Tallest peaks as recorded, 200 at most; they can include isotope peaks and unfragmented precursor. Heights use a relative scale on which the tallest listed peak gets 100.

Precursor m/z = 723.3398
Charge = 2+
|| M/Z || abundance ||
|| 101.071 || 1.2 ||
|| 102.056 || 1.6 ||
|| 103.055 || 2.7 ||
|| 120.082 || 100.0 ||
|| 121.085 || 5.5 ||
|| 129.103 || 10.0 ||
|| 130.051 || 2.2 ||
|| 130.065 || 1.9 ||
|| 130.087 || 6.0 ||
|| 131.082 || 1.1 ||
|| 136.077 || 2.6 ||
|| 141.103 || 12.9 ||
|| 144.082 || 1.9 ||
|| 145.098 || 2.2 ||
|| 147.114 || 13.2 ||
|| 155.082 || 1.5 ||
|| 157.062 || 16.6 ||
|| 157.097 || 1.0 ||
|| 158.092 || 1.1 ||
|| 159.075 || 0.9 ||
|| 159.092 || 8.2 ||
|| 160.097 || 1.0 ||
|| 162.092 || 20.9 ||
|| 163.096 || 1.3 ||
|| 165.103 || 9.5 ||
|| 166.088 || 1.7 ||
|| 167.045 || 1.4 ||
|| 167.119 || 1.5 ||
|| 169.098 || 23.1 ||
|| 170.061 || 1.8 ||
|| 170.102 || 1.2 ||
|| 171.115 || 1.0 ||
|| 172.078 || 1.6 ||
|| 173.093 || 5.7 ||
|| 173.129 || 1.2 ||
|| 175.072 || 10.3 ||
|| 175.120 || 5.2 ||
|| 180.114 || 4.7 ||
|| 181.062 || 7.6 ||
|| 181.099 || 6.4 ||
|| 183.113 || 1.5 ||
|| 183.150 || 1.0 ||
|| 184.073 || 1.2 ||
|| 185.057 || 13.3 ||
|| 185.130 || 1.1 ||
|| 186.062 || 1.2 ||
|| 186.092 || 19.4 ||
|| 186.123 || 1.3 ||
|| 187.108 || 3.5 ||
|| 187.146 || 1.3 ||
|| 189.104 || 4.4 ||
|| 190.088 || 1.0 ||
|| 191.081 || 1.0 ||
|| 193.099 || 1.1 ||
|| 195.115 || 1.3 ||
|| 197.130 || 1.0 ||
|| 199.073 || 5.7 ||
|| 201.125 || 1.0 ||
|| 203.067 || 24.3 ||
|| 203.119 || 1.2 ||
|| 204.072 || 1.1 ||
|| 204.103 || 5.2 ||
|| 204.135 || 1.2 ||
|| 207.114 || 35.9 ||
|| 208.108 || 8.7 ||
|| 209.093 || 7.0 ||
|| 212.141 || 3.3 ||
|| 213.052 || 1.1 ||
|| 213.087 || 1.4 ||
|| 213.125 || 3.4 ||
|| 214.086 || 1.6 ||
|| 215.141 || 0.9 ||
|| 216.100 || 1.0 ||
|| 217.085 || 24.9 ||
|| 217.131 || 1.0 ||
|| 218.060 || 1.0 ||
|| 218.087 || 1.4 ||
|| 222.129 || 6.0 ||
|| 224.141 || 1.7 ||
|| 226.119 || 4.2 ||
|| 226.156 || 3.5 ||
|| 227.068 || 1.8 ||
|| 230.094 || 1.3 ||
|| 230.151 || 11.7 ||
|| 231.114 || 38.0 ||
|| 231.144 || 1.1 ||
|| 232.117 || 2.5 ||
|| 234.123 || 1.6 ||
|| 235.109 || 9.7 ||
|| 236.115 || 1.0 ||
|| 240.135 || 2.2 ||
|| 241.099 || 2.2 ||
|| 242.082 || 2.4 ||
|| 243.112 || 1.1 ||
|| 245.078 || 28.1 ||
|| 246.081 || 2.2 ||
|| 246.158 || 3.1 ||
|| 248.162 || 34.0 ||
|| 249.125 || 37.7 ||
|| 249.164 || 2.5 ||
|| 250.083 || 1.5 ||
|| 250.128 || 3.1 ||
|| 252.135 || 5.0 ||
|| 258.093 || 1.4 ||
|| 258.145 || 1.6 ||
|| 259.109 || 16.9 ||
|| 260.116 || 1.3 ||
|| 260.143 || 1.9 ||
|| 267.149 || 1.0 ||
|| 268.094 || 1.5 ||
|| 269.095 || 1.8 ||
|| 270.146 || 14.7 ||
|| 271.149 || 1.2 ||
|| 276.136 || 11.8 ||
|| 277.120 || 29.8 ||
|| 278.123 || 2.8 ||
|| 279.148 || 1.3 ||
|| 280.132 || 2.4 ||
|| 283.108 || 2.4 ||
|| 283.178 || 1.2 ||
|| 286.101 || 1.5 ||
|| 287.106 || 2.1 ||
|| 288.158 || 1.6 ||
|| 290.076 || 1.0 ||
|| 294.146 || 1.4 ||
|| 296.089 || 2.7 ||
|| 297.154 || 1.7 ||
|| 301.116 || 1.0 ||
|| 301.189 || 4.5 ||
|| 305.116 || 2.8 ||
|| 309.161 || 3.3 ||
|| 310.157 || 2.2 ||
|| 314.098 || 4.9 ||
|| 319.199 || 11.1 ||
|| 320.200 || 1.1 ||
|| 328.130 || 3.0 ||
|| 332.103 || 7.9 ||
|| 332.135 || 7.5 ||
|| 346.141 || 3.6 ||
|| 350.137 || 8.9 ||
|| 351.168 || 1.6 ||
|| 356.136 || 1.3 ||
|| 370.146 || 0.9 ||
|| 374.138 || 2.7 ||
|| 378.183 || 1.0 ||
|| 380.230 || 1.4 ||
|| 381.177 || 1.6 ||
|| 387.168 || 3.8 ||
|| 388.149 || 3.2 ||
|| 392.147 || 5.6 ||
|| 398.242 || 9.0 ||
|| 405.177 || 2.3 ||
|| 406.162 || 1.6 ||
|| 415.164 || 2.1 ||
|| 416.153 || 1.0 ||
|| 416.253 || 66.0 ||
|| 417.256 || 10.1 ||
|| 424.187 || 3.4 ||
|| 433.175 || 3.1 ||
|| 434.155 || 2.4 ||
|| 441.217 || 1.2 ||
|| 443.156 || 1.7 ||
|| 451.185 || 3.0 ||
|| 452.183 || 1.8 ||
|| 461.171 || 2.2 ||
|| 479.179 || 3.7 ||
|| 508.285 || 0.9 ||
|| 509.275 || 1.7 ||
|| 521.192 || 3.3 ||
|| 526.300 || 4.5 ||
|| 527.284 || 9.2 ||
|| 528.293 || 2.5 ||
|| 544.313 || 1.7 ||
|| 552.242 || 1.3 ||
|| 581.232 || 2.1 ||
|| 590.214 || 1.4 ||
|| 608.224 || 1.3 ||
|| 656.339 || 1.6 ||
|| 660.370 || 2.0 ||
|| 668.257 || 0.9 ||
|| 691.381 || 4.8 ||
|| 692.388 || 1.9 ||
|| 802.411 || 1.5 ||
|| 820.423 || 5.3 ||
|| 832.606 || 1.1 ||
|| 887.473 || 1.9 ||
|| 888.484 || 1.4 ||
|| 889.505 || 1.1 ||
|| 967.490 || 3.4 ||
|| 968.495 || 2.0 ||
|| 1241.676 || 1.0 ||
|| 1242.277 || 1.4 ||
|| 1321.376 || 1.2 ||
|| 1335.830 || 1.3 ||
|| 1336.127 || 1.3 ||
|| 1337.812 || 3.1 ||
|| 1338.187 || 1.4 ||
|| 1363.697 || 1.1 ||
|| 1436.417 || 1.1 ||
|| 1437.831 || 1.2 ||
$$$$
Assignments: 147.114 (y1 +K), 248.162 (y2 +T), 319.199 (y3 +A), 416.253 (y4 +P), 544.313 (y5 +Q), 691.381 (y6 +F), 820.423 (y7 +E), 967.490 (y8 +F), 235.109 (b2 +FS), 350.137 (b3 +D), 479.179 (b4 +E), 129.103 (y1-H2O), 130.087 (y1-NH3), 230.151 (y2-H2O), 301.189 (y3-H2O), 398.242 (y4-H2O), 526.300 (y5-H2O), 527.284 (y5-NH3), 802.411 (y7-H2O), 461.171 (b4-H2O), 207.114 (a2), 451.185 (a4), 252.135 (int. PAT-H2O), 270.146 (int. PAT), 374.138 (int. DEF-H2O), 387.168 (int. EFQ-H2O), 392.147 (int. DEF), 405.177 (int. EFQ), 406.162 (int. EFE), 424.187 (int. FEF), 521.192 (int. DEFE), 101.071 (immonium Q), 102.056 (immonium E), 120.082 (immonium F), 121.085 (immonium F iso1), 236.115 (b2 iso1), 249.164 (y2 iso1), 271.149 (int. PAT iso1), 320.200 (y3 iso1), 417.256 (y4 iso1), 692.388 (y6 iso1), 968.495 (y8 iso1)
Sequence: FSDEFEFQPATK, 0.99
Modified residues: none
Theoretical neutral mass: 1444.6511 Da
Intensity explained: 40%
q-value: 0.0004
Precursor neutral mass: 1444.665 Da

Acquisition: Source species: Mytilus galloprovincialis. The sample: material: digestive gland. Digestion was done with trypsin. Mass spectrometer: LTQ Orbitrap Velos.